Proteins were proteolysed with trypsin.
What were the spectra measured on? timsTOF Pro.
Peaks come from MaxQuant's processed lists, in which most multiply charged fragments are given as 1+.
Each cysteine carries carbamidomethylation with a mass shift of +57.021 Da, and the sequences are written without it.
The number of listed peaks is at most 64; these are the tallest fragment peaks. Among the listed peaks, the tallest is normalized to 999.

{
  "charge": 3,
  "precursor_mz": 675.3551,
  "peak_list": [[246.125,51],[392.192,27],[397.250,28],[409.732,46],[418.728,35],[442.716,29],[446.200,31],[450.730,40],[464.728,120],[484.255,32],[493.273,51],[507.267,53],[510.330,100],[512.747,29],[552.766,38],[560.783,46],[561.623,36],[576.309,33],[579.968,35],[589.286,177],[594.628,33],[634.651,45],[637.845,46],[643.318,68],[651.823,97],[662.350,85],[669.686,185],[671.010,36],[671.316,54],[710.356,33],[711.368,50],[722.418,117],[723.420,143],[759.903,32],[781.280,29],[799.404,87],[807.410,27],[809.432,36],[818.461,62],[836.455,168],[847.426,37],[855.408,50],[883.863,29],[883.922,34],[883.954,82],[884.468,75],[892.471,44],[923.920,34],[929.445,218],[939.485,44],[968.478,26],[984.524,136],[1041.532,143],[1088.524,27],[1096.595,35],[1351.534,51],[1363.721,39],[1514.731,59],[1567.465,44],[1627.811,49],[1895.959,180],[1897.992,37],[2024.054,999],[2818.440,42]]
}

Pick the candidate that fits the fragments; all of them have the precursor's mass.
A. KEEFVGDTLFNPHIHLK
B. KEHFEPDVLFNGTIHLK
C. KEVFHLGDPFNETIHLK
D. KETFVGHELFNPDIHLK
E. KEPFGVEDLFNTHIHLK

KETFVGHELFNPDIHLK, listed as D. Series b and y, matched ions: 7 for A, 8 for B, 7 for C, 17 for D and 7 for E.

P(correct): 99%
Peak annotations:
mz,ion
397.250,y3+
409.732,y7-H2O++
418.728,y7++
464.728,b8++
510.330,y4+
576.309,internal PDIHL
643.318,b11-NH3++
651.823,b11++
662.350,b6+
669.686,prec-NH3+++
722.418,y6+
759.903,y13++
799.404,b7+
818.461,y7-H2O+
836.455,y7+
883.954,y15++
939.485,b16++
1041.532,b9+
1096.595,y9+
1514.731,b13+
1627.811,b14+
1895.959,y16+
2024.054,prec+